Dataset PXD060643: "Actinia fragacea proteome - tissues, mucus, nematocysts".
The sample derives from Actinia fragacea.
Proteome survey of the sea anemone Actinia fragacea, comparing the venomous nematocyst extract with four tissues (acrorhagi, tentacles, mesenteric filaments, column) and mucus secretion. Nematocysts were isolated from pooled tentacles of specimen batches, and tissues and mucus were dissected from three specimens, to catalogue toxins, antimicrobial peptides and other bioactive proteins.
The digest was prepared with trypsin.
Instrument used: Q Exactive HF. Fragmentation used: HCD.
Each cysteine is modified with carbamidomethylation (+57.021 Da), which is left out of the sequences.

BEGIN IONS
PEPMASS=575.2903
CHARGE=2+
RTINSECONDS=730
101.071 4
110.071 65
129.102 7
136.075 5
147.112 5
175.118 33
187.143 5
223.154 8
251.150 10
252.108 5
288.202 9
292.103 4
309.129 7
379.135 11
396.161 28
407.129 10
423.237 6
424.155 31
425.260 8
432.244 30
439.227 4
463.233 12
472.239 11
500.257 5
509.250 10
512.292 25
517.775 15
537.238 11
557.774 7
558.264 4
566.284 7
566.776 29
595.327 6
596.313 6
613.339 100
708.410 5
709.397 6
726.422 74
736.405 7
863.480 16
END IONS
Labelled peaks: 110.071 is H immonium | 175.118 is y1 | 223.154 is int HL-28 | 251.150 is int HL | 252.108 is int NH | 288.202 is y2 | 309.129 is int GNH | 396.161 is a4 | 407.129 is b4-17 | 423.237 is y7-18^2 | 424.155 is b4 | 425.260 is y3 | 432.244 is y7^2 | 439.227 is int HLTS | 512.292 is y4 | 517.775 is y9^2 | 537.238 is b5 | 566.284 is precursor-18^2 | 566.776 is precursor-17^2 | 595.327 is y5-18 | 596.313 is y5-17 | 613.339 is y5 | 708.410 is y6-18 | 709.397 is y6-17 | 726.422 is y6 | 863.480 is y7
Candidates:
  DGNHLTSHLR, 0.99
Modified residues: none
Theoretical neutral mass: 1148.5687 Da
Intensity explained: 85%
Cleavages seen: 8 of 9
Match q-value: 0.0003
Measured neutral mass: 1148.566 Da
Peptide ends: one end was not made by the enzyme